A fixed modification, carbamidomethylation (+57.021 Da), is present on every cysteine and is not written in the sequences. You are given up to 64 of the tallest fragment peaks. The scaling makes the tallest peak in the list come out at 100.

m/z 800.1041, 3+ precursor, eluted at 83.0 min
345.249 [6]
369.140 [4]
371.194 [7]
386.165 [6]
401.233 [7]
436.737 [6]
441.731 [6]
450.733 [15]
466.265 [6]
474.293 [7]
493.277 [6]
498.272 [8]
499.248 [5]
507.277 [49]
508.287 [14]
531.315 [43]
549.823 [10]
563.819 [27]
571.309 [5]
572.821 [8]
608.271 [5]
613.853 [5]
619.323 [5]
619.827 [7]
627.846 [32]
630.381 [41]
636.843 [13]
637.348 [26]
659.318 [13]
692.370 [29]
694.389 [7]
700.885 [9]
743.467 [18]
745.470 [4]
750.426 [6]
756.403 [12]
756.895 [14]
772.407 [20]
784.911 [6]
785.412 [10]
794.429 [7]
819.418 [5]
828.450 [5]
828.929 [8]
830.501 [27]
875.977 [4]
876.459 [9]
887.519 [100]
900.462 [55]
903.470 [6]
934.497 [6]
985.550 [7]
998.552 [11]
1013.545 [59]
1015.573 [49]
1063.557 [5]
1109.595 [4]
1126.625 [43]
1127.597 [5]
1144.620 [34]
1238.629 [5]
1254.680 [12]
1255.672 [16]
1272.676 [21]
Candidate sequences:
1) MLREELQLLQEQGSLVGEVVK | firm, 99%
Molecular formula: C104H180N28O34S | Theoretical neutral mass: 2397.2937 Da | Precursor mass error: -1.4 ppm | Share of listed intensity explained: 86% | Bond coverage: 15 of 20 | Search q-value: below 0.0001 | Neutral mass: 2397.290 Da
Annotation: 345.249 = y3; 371.194 = int. ELQ; 386.165 = int. QEQ; 401.233 = b3; 441.731 = b7-18^2; 450.733 = b7^2; 474.293 = y4; 498.272 = b8-18^2; 499.248 = int. LQEQ; 507.277 = b8^2; 508.287 = y10^2; 531.315 = y5; 563.819 = b9^2; 572.821 = y11^2; 619.323 = b10-17^2; 619.827 = b10-17^2+i; 627.846 = b10^2; 630.381 = y6; 636.843 = y12^2; 659.318 = b5; 692.370 = b11^2; 743.467 = y7; 756.403 = b12^2; 772.407 = b6; 784.911 = b13^2; 785.412 = b13^2+i; 794.429 = precursor-17^3; 819.418 = b14-18^2; 830.501 = y8; 876.459 = b15-17^2; 887.519 = y9; 900.462 = b7; 934.497 = b16^2; 985.550 = a8; 998.552 = y10-17; 1013.545 = b8; 1015.573 = y10; 1109.595 = b9-17; 1126.625 = b9; 1127.597 = y11-17; 1144.620 = y11; 1254.680 = b10; 1255.672 = y12-17; 1272.676 = y12

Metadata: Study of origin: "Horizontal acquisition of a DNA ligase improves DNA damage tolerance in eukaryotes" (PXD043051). This sample is of Adineta vaga origin. Sample conditions: material: whole animal soluble protein extract. The digest was prepared with trypsin. Mass spectrometer used: timsTOF Pro.